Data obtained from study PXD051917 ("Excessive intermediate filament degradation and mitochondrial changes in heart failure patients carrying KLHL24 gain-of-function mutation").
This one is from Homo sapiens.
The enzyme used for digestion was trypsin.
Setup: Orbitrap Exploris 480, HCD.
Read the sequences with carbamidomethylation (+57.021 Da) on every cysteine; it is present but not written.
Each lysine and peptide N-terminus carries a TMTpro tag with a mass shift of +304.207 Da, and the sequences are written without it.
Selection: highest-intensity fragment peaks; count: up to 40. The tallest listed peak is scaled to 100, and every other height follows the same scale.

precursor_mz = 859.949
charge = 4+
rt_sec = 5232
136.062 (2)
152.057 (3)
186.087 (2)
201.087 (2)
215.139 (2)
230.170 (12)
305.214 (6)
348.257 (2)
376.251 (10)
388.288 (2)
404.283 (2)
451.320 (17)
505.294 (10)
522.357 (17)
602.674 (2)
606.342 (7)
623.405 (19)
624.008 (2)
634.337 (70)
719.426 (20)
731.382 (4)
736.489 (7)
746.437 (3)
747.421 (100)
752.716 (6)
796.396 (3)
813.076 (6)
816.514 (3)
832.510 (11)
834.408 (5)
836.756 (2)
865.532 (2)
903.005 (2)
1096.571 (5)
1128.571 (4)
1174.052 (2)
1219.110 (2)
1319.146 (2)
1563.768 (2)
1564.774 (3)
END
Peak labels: [(186.09, "internal-NA"), (201.09, "internal-AE"), (215.14, "internal-LT"), (305.21, "intact tag"), (404.28, "b1"), (451.32, "y1"), (522.36, "y2"), (623.41, "y3"), (736.49, "y4"), (747.42, "b7-H2O++"), (752.72, "b13+++"), (796.40, "b14+++"), (834.41, "b15+++"), (865.53, "y5"), (1128.57, "b13++")]
Likeliest peptide: VKEM(+15.99)NERLEDEEEMNAELTAK (high); or VKEMNERLEDEEEM(+15.99)NAELTAK (very low)
Modifications: oxidation on M4; Chemical formula: C126[13C]21H245N31[15N]6O51S2; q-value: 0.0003; Residues the ladder does not order: K2-E13